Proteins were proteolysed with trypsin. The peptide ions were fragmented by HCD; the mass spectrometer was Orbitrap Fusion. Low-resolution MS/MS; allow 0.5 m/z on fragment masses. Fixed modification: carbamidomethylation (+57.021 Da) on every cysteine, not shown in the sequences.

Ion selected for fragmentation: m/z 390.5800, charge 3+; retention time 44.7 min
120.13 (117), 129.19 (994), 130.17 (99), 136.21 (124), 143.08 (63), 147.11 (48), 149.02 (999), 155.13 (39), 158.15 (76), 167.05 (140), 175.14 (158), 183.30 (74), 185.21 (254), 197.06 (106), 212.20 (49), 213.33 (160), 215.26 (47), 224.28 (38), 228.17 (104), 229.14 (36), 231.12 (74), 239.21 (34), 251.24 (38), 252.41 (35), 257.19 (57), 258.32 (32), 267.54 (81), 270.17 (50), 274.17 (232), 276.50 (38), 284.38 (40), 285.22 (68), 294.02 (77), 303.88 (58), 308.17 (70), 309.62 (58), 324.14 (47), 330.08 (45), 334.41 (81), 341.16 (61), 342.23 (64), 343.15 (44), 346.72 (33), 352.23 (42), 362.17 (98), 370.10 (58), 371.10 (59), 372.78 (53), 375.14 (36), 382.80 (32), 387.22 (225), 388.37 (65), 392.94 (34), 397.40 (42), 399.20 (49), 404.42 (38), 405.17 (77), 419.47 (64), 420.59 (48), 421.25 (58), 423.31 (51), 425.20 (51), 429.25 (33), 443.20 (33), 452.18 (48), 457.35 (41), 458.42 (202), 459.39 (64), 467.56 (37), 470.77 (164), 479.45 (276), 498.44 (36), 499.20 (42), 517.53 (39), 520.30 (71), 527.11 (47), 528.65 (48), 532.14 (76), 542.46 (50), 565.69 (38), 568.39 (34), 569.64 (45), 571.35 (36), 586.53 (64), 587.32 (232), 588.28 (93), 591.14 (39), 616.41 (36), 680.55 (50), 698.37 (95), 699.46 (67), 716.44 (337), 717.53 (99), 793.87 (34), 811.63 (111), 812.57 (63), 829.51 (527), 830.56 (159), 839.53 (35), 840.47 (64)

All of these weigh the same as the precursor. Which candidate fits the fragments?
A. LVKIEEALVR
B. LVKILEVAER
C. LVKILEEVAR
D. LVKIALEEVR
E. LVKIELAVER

Candidate A. b and y ions matched: 13 for A, 11 for B, 9 for C, 10 for D and 11 for E.

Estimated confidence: 0.99
Annotation: 175.14 -> y1+ +R; 274.17 -> y2+ +V; 387.22 -> y3+ +L; 458.42 -> y4+ +A; 587.32 -> y5+ +E; 716.44 -> y6+ +E; 829.51 -> y7+ +I; 479.45 -> y8++ +K; 213.33 -> b2+ +LV; 698.37 -> y6-H2O+; 185.21 -> a2+; 470.77 -> y8-NH3++ or y8-H2O++; 388.37 -> y3+ isotope; 459.39 -> y4+ isotope; 588.28 -> y5+ isotope; 717.53 -> y6+ isotope; 830.56 -> y7+ isotope